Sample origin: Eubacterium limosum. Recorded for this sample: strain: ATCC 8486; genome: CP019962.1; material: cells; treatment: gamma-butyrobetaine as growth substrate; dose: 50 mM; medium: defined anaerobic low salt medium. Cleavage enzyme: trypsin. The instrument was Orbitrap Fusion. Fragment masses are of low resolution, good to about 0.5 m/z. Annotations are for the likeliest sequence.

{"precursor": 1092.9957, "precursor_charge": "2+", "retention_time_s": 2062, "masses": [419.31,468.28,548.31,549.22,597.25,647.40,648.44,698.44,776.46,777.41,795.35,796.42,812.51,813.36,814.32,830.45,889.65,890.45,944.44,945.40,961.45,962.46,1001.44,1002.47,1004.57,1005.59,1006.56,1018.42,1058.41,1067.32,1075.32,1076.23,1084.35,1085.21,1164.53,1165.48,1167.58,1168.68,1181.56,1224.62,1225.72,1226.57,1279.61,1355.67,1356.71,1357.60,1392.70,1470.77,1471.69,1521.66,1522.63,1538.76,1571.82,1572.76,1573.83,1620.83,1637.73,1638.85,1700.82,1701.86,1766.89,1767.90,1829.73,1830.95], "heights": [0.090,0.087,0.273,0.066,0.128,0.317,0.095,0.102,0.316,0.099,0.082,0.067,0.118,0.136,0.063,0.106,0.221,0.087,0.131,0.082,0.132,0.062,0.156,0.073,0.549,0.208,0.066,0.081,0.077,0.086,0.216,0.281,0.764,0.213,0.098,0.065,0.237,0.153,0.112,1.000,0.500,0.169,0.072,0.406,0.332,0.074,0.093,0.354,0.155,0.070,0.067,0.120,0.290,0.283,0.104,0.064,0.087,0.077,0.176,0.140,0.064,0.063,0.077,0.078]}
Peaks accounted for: 419.31 y3; 548.31 y4; 647.40 y5; 776.46 y6; 889.65 y7; 1004.57 y8; 1167.58 y9; 1224.62 y10; 1355.67 y11; 1470.77 y12; 1571.82 y13; 1700.82 y14; 1829.73 y15; 830.45 b7; 961.45 b8; 1018.42 b9; 1181.56 b10; 1538.76 b13; 1637.73 b14; 1766.89 b15; 468.28 b4-17; 597.25 b5-17; 698.44 b6-17; 812.51 b7-18; 813.36 b7-17; 944.44 b8-17; 1001.44 b9-17; 1164.53 b10-17; 1279.61 b11-17; 1392.70 b12-17; 1521.66 b13-17; 1620.83 b14-17; 1084.35 precursor-18^2; 549.22 y4+i; 648.44 y5+i; 777.41 y6+i; 814.32 b7-17+i; 890.45 y7+i; 945.40 b8-17+i; 962.46 b8+i; 1002.47 b9-17+i; 1005.59 y8+i; 1165.48 b10-17+i; 1168.68 y9+i; 1225.72 y10+i; 1356.71 y11+i; 1471.69 y12+i; 1522.63 b13-17+i; 1572.76 y13+i; 1638.85 b14+i; 1701.86 y14+i; 1767.90 b15+i
Leading candidate: QNLEETDMGYDLEVEMIR
Est. probability: 0.99
PTMs: none
Chemical formula: C91H145N23O35S2
Monoisotopic mass: 2183.9715 Da
Precursor error: +2.5 ppm
Share of listed intensity explained: 87%
Cleavages seen: 13 of 17
Order taken from the database: Q1-L3, M16-R18